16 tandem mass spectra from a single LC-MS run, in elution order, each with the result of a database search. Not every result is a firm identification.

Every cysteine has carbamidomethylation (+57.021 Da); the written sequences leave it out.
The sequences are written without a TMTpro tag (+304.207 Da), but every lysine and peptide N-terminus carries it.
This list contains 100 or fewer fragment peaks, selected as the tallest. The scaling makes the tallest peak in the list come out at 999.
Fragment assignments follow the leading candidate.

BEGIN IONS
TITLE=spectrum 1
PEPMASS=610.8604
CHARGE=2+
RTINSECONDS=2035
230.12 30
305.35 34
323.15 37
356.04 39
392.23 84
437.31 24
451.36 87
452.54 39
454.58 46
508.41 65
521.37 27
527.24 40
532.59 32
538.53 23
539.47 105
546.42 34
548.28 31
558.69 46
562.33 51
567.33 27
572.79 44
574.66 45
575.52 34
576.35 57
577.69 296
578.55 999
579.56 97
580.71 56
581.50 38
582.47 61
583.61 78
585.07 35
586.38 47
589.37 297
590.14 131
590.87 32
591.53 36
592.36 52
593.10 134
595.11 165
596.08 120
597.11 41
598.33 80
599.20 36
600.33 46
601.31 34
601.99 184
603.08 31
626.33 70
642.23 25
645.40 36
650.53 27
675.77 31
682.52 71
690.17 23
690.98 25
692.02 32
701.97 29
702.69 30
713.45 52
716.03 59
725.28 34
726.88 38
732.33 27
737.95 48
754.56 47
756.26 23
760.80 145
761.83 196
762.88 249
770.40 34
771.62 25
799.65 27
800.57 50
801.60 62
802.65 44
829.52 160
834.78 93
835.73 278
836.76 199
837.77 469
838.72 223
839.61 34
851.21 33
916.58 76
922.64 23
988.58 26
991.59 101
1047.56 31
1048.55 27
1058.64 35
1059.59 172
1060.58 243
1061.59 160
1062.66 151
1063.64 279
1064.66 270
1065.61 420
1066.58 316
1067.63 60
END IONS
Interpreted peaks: -
Matches: unknown
Precursor neutral mass: 1219.706 Da

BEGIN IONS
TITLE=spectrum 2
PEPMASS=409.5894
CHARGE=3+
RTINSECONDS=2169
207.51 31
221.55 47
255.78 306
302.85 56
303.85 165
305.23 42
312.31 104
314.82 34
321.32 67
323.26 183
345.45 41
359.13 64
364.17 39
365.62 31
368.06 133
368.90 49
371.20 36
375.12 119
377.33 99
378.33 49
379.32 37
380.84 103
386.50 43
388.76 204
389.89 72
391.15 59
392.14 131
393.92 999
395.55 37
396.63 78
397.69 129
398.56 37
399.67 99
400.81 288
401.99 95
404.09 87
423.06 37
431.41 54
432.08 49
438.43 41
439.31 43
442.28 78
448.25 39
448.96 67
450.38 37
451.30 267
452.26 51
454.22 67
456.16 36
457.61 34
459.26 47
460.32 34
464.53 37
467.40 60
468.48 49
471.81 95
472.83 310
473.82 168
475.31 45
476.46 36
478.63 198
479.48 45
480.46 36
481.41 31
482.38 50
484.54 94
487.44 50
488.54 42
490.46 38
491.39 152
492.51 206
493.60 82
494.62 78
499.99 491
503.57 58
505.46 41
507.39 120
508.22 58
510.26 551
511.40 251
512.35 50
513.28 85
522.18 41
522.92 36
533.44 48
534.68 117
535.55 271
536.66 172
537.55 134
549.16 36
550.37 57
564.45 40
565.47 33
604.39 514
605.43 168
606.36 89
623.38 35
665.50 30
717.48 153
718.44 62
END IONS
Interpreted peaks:
m/z 510.26: y4
m/z 255.78: y4++
m/z 623.38: y5
m/z 491.39: b2
m/z 604.39: b3
m/z 717.48: b4
m/z 312.31: y5++ or y2
m/z 511.40: y4 isotope
m/z 605.43: b3 isotope
Matches:
  SVLLPTHR [70%]
  another sequence or form [30%]
Precursor neutral mass: 1225.746 Da

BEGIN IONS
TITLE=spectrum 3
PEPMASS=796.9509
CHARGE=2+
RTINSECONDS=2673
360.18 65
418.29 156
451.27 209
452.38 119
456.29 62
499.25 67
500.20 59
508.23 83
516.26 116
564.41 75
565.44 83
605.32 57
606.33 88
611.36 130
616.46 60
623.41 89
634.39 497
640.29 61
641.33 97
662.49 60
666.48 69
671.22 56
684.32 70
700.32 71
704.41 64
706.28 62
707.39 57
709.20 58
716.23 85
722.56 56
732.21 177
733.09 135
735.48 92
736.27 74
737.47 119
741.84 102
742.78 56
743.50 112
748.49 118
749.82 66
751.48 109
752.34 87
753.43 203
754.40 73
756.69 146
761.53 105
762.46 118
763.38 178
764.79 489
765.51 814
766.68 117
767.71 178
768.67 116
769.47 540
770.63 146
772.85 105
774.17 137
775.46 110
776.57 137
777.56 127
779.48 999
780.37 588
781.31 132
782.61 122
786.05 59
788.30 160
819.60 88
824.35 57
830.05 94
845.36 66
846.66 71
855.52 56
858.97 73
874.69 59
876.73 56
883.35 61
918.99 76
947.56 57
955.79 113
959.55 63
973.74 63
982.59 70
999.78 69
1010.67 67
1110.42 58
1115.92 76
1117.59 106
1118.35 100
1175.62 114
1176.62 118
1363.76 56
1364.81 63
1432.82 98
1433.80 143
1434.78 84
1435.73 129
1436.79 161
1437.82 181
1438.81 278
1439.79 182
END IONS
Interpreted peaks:
m/z 451.27: y1
m/z 611.36: y2
m/z 774.17: y3
m/z 845.36: y4
m/z 1175.62: y7
m/z 418.29: b1
m/z 748.49: b4
m/z 819.60: b5
m/z 982.59: b6
Matches:
  LTTQAYCK [75%]
  another sequence or form [25%]
Precursor neutral mass: 1591.887 Da

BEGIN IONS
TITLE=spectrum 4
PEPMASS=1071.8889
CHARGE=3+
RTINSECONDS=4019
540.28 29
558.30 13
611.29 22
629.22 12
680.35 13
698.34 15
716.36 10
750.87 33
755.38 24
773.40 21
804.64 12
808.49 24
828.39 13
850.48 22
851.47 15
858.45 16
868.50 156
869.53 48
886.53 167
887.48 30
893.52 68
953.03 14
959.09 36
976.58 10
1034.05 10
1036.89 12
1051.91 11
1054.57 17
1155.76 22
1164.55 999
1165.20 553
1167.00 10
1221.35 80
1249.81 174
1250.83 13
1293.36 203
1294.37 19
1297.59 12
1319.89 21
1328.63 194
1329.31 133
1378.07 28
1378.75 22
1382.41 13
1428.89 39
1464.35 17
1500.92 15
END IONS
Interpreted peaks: -
Matches: no reliable match
Precursor neutral mass: 3212.645 Da

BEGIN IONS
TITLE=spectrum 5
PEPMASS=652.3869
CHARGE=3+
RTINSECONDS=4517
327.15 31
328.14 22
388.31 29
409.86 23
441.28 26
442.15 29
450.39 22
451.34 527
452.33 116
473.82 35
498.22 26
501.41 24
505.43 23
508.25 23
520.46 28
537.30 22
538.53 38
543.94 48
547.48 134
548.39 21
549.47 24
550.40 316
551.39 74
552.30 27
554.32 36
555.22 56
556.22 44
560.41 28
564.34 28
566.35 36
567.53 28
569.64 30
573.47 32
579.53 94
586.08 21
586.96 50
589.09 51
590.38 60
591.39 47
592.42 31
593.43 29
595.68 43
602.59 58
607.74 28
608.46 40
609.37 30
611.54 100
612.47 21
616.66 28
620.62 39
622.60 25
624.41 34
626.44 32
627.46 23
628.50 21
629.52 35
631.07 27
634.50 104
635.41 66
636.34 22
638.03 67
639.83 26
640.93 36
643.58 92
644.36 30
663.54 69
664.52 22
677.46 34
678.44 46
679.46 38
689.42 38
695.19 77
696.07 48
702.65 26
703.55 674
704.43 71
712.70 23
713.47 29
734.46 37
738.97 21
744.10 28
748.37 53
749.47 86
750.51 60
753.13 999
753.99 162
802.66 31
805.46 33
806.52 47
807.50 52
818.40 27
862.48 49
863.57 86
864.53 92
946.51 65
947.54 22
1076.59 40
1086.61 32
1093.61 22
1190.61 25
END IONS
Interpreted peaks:
m/z 451.34: y1
m/z 550.40: y2
m/z 663.54: y3
m/z 862.48: y5
m/z 560.41: b3
m/z 818.40: b5
m/z 946.51: b6
m/z 1093.61: b7
m/z 547.48: b7++
m/z 611.54: b8++
m/z 703.55: b10++
m/z 753.13: b11++
m/z 452.33: y1 isotope
m/z 551.39: y2 isotope
m/z 664.52: y3 isotope
m/z 947.54: b6 isotope
Matches:
  LAAEEQFQALVK [90%]
Precursor error: +0.2 ppm
Bonds covered: 8 of 11
Protein: Golgin subfamily B member 1 (GOLGB1, Q14789)
Precursor neutral mass: 1954.139 Da
Residues whose order the peaks leave open: L1-A3

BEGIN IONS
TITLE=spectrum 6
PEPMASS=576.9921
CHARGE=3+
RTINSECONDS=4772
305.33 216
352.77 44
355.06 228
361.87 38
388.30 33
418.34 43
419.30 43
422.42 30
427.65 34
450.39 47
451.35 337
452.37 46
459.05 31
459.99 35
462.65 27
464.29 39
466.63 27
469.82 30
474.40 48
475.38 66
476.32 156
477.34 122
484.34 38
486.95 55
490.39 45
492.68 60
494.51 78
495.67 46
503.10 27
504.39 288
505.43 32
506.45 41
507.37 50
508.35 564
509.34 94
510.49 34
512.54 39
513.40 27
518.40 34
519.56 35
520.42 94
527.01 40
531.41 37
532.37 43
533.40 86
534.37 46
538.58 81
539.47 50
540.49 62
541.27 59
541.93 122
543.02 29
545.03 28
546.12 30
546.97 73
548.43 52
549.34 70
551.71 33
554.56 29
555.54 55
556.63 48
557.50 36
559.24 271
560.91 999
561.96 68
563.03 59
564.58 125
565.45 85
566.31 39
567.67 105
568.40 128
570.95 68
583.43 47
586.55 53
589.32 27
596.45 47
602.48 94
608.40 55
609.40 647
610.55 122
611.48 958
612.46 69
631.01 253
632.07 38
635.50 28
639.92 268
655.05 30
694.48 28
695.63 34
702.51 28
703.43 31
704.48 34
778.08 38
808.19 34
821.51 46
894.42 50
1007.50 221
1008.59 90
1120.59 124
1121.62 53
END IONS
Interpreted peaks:
m/z 451.35: y1
m/z 508.35: y2
m/z 609.40: y3
m/z 305.33: y3++
m/z 608.40: b3
m/z 1120.59: b9
m/z 560.91: b9++
m/z 611.48: b10++
m/z 490.39: y2-H2O
m/z 703.43: b4-H2O
m/z 602.48: b10-H2O++
m/z 631.01: b11-H2O++
m/z 452.37: y1 isotope
m/z 509.34: y2 isotope
m/z 610.55: y3 isotope
Matches:
  ESSLDGLGGTGK [50%]
  another sequence or form [50%]
Precursor neutral mass: 1727.954 Da

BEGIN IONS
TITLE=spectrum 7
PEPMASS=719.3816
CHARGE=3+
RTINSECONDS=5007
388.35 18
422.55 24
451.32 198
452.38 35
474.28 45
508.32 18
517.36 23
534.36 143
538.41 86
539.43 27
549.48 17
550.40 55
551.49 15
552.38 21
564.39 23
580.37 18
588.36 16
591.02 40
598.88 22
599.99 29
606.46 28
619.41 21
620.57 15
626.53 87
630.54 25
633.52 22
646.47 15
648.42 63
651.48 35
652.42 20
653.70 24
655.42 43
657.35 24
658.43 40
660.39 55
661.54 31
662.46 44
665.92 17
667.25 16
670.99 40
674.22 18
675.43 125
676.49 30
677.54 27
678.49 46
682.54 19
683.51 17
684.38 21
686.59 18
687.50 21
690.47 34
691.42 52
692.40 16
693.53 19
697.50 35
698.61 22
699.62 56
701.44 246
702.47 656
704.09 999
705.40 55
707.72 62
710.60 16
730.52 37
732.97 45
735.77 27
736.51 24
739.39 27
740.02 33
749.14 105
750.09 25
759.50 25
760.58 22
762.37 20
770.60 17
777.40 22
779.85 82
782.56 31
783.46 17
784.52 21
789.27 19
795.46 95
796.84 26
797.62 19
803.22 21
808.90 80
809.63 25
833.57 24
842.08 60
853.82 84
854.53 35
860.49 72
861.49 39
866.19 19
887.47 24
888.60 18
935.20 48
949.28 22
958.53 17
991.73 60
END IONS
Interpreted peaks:
m/z 474.28: y4
m/z 660.39: y5
m/z 759.50: y6
m/z 887.47: y7
m/z 517.36: b2
m/z 675.43: b4
m/z 762.37: b5
m/z 749.14: b12++
m/z 626.53: b10-H2O++
m/z 661.54: y5 isotope
m/z 676.49: b4 isotope
Matches:
  LVSASYDGTAQVWDALR [85%]
  another sequence or form [15%]
Precursor error: -0.2 ppm
Bonds covered: 7 of 16
Protein: Gem-associated protein 5 (GEMIN5, Q8TEQ6)
Precursor neutral mass: 2155.123 Da
Residues whose order the peaks leave open: L1-V2, S3-A4, Y6-A10, D14-R17

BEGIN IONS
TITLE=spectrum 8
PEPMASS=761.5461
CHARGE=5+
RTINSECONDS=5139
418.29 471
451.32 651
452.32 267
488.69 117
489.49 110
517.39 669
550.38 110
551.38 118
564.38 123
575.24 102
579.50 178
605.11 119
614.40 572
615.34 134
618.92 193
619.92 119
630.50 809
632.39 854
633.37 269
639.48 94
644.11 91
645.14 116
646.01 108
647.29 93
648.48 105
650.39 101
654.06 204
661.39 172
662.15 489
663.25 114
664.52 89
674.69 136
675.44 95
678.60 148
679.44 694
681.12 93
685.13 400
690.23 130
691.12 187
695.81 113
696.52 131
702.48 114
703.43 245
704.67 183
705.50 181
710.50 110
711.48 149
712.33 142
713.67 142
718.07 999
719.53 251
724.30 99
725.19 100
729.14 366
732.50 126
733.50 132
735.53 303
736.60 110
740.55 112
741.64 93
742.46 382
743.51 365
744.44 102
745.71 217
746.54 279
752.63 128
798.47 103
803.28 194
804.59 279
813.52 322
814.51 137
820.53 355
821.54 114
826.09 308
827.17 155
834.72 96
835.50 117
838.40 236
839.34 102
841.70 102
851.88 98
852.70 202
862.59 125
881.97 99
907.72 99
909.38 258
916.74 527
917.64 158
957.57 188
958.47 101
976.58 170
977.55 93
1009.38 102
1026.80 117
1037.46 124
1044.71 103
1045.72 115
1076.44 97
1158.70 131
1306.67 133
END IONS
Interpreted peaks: -
Matches: no peptide assigned
Precursor neutral mass: 3802.694 Da

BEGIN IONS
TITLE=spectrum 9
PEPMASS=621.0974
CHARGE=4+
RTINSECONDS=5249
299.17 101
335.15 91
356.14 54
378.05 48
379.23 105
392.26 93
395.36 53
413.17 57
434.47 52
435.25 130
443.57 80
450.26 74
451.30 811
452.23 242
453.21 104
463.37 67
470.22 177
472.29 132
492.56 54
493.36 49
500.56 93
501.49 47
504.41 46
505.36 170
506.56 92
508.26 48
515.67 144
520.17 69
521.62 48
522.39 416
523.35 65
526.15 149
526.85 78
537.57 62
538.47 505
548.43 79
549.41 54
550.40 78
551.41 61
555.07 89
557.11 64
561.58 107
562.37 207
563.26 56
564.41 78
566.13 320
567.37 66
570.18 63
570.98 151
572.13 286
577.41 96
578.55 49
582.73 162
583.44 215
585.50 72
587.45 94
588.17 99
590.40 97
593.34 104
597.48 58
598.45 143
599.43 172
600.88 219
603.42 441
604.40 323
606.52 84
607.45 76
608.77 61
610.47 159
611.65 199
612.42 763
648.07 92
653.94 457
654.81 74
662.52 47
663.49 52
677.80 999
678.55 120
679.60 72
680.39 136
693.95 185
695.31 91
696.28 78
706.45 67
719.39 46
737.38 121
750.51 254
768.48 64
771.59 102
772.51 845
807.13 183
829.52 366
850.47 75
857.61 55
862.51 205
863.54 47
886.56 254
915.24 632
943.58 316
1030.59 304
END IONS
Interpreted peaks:
m/z 451.30: y1
m/z 522.39: y2
m/z 768.48: y4
m/z 1030.59: b6
m/z 600.88: b8++
m/z 693.95: b10++
m/z 807.13: b12++
m/z 857.61: b13++
m/z 915.24: b14++
m/z 504.41: y2-H2O
m/z 505.36: y2-NH3
m/z 737.38: b4-H2O
m/z 598.45: a3
m/z 750.51: b11++ or y4-H2O
m/z 452.23: y1 isotope
m/z 523.35: y2 isotope
Matches:
  HLAEQFAVGEIITDMAK [95%]
Precursor error: +0.4 ppm
Bonds covered: 8 of 16
Protein: Serine/threonine-protein kinase VRK1 (VRK1, Q99986)
Precursor neutral mass: 2480.360 Da
Residues whose order the peaks leave open: H1-F6, A7-V8, G9-E10

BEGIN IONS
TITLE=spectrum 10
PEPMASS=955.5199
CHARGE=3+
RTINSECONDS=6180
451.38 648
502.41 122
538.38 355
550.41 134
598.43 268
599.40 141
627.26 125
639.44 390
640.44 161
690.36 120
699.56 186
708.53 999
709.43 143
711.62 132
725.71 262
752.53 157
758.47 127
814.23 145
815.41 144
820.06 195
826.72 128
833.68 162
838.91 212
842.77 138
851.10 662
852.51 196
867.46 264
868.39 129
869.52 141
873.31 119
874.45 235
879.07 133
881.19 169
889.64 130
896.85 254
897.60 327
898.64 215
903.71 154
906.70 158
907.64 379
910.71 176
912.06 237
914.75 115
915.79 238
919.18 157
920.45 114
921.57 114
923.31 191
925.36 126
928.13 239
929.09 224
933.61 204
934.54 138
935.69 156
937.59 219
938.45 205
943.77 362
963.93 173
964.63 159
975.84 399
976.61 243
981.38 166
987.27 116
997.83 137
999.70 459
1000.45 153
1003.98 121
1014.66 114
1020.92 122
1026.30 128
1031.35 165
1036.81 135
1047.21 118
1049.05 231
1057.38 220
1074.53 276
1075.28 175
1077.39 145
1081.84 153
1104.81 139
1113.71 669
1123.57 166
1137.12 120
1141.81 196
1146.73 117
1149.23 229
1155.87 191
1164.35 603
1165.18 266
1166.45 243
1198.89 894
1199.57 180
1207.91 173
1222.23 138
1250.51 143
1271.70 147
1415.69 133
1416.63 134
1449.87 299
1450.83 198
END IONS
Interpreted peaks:
m/z 451.38: y1
m/z 538.38: y2
m/z 639.44: y3
m/z 752.53: y4
m/z 867.46: y5
m/z 897.60: b5
m/z 851.10: b14++
m/z 907.64: b15++
m/z 999.70: b17++
m/z 1057.38: b18++
m/z 1113.71: b19++
m/z 1164.35: b20++
m/z 1207.91: b21++
m/z 1198.89: b21-H2O++ or y21++
m/z 640.44: y3 isotope
m/z 868.39: y5 isotope
m/z 898.64: b5 isotope
Matches:
  YIQSTGSSDDSALALLADITSK [99%]
Precursor error: +2.3 ppm
Bonds covered: 8 of 21
Protein: Zinc finger protein 131 (ZNF131, P52739)
Precursor neutral mass: 2863.538 Da
Residues whose order the peaks leave open: Y1-T5, G6-A14, L16-A17

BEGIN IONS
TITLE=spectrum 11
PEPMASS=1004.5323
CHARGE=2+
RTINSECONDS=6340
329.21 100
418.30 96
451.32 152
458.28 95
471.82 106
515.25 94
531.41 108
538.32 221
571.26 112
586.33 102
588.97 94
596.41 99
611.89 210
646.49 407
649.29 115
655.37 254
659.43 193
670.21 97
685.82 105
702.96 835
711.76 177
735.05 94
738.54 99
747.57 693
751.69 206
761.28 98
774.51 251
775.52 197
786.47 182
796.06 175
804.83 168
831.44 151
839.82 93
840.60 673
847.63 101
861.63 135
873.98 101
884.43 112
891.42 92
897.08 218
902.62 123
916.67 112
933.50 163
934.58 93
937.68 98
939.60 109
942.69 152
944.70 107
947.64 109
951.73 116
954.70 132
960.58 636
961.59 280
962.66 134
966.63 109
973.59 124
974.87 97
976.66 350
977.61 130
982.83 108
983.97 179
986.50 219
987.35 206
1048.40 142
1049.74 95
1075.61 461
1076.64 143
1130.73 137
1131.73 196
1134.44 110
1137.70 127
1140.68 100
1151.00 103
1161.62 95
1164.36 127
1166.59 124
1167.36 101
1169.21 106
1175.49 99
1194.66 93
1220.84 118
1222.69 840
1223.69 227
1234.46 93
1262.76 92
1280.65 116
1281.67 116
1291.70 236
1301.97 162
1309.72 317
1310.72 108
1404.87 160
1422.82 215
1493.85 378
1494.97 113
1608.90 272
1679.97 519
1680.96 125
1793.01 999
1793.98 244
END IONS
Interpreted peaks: -
Matches: unknown
Precursor neutral mass: 2007.050 Da

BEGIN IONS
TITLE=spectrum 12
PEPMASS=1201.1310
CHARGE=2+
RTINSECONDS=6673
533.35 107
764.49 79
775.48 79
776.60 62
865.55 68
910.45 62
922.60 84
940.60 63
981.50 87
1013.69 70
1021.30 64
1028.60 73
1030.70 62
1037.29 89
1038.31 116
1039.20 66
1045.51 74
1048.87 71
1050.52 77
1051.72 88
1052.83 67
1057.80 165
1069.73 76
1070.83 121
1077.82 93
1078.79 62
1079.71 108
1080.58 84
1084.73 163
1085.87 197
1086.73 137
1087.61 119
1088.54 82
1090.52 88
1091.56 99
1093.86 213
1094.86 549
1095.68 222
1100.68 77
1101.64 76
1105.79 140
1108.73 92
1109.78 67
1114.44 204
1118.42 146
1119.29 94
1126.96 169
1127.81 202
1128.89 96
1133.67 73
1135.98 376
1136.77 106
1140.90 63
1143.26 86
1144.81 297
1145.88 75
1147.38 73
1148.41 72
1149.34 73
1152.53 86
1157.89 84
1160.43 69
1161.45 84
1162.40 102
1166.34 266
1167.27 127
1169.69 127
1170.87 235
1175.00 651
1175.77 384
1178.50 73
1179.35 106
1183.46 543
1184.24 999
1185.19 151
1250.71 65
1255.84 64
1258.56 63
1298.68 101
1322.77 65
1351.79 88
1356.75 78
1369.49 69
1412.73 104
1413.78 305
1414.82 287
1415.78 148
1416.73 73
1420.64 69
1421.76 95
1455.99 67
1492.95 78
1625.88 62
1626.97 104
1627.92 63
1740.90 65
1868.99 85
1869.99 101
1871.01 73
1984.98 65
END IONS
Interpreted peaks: -
Matches: unknown
Precursor neutral mass: 2400.247 Da

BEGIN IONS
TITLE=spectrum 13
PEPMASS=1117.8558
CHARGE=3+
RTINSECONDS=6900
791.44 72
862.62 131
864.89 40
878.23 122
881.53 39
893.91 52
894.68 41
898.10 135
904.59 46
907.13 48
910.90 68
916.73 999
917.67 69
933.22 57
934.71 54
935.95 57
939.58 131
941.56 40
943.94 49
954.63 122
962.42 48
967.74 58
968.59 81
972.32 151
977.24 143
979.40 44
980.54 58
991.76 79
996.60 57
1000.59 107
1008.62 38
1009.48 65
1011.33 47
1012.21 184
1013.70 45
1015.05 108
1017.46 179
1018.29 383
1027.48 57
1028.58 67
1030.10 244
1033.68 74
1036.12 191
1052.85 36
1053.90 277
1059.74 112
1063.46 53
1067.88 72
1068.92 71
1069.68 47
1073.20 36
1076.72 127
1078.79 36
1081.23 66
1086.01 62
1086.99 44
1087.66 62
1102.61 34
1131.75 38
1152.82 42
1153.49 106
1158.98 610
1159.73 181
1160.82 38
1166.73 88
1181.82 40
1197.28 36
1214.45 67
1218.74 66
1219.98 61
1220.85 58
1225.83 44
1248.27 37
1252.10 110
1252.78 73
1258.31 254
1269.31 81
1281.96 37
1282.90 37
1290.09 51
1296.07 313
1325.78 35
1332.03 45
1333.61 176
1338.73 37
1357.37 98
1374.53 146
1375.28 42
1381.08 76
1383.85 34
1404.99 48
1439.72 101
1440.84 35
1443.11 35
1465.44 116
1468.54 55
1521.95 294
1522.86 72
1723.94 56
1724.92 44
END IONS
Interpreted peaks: -
Matches: no confident match
Precursor neutral mass: 3350.546 Da

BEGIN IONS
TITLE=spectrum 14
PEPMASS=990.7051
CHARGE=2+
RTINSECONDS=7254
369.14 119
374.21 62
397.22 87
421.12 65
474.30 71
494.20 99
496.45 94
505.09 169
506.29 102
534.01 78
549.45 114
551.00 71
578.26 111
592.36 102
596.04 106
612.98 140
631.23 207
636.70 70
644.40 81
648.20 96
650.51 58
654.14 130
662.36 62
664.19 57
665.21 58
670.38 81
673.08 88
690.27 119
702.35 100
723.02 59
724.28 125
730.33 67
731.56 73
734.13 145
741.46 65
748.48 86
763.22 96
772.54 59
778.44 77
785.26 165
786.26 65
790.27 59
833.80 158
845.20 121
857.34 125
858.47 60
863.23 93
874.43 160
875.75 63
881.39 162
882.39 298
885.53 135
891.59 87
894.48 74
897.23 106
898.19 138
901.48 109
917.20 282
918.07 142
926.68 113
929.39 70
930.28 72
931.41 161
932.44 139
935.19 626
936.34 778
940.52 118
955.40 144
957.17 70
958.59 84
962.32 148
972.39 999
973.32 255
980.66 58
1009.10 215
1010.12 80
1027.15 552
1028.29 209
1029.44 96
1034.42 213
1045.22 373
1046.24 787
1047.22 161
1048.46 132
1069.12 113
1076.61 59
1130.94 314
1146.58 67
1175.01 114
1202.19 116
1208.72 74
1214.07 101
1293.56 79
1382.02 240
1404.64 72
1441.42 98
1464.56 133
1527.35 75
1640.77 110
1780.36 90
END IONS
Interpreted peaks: -
Matches: none found
Precursor neutral mass: 1979.396 Da

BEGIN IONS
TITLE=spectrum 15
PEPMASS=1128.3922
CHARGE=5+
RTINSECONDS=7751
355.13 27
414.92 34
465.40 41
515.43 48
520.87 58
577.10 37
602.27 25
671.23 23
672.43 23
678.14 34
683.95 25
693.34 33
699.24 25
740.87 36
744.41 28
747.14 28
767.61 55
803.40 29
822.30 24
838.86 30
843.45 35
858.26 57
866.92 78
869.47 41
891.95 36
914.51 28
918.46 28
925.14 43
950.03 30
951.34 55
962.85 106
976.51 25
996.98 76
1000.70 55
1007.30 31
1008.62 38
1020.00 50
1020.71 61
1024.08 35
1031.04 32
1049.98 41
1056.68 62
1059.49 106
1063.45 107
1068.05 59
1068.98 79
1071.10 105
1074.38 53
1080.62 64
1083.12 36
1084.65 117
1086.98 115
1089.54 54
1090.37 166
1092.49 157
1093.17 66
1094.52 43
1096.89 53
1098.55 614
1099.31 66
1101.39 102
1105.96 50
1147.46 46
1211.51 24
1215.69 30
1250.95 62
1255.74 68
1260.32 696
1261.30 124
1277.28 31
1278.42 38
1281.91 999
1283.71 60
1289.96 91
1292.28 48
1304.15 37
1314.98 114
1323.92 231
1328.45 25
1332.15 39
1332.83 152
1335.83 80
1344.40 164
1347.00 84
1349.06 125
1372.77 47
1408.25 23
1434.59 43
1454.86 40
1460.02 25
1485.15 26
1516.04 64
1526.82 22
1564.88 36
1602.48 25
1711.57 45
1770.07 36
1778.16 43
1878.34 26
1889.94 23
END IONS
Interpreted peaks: -
Matches: no confident match
Precursor neutral mass: 5636.925 Da

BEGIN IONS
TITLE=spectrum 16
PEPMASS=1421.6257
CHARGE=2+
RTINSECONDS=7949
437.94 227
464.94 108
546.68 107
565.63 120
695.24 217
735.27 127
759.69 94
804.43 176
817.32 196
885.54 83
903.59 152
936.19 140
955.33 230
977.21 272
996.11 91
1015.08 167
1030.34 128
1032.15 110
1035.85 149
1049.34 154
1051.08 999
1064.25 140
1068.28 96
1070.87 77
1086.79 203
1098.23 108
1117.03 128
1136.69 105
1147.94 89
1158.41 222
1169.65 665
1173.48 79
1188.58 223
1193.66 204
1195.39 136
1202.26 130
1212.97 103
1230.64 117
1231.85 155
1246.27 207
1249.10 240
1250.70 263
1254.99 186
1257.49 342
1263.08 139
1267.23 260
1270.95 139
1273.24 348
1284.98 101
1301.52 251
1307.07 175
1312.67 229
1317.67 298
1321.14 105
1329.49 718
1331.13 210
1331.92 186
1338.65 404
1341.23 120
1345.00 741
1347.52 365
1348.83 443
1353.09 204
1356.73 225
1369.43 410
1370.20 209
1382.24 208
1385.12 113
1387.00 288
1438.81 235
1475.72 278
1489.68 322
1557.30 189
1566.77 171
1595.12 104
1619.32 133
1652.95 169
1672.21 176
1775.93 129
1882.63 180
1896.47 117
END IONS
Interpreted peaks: -
Matches: no confident match
Precursor neutral mass: 2841.237 Da

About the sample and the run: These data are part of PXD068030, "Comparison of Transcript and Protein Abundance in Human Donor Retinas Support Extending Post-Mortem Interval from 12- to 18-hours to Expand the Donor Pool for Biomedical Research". The sample material stems from Homo sapiens. Recorded for this sample: material: retina (macular punch inferior to fovea); mixed in multiplex: post-mortem interval 12 h and 18 h, 7 donors; fraction: high pH fraction 29% acetonitrile. Proteolysis: trypsin. MS/MS on Orbitrap Eclipse, fragmentation by CID. Fragments were measured at unit resolution, so match them within 0.5 m/z.